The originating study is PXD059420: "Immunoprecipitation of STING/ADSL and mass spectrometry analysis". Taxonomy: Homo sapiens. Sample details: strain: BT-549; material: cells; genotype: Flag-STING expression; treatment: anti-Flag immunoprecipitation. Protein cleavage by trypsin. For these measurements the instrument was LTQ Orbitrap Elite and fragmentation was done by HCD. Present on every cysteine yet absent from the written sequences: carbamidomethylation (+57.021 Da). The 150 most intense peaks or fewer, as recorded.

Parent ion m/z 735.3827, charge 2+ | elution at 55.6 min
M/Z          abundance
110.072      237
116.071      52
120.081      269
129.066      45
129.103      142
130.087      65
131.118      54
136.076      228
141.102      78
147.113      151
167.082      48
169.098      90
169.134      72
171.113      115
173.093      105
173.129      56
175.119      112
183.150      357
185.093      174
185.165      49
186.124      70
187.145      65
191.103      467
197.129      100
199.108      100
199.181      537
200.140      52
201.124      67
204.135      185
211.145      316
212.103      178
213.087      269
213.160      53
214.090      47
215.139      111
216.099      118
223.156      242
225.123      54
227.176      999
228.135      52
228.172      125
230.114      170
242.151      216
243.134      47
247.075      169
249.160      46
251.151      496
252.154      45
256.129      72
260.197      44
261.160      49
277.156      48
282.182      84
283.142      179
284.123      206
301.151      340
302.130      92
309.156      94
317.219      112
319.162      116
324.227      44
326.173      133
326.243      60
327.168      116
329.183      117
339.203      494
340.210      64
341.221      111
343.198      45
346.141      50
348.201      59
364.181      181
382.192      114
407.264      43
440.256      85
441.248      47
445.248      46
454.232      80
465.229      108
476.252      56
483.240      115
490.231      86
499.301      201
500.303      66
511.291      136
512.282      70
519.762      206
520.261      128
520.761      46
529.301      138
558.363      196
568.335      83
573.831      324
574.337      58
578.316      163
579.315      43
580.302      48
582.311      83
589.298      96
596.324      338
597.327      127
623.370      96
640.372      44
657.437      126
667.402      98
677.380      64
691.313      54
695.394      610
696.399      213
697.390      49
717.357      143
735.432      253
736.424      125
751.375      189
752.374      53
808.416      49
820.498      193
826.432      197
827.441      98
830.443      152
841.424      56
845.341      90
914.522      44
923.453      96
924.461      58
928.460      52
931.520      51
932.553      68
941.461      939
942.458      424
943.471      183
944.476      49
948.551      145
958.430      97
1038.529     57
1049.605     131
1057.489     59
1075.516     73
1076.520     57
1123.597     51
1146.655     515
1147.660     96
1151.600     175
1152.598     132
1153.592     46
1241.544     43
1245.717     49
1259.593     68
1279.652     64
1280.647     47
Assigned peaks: 191.103 y2 +TA, 319.162 y3 +Q, 529.301 y5 +PL, 251.151 b2 +HL, 382.192 b3 +M, 483.240 b4 +T, 596.324 b5 +L, 695.394 b6 +V, 348.201 b6++, 826.432 b7 +M, 941.461 b8 +D, 519.762 b9++ +P, 1151.600 b10 +L, 1279.652 b11 +Q, 173.093 y2-H2O, 301.151 y3-H2O, 511.291 y5-H2O, 364.181 b3-H2O, 465.229 b4-H2O, 578.316 b5-H2O, 677.380 b6-H2O, 808.416 b7-H2O, 923.453 b8-H2O, 223.156 a2, 667.402 a6, 1123.597 a10, 326.173 internal DPL, 339.203 internal PLQ, 343.198 internal LQT, 346.141 internal VMD, 445.248 internal MTLV, 454.232 internal DPLQ, 110.072 imm H, 252.154 b2 M+1, 340.210 internal PLQ M+1, 520.261 b9++ M+1, 520.761 b9++ M+2, 579.315 b5-H2O M+1, 597.327 b5 M+1, 696.399 b6 M+1, 827.441 b7 M+1, 924.461 b8-H2O M+1, 942.458 b8 M+1, 1152.598 b10 M+1, 1153.592 b10 M+2, 1280.647 b11 M+1
What it could be:
1. HLMTLVMDPLQTA, secure
Calculated mass: 1468.7418 Da
Intensity explained: 39%
Cleavages seen: 10 of 12
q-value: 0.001
Protein's organism: Homo sapiens
Measured neutral mass: 1468.751 Da
Order taken from the database: H1-L2, T12-A13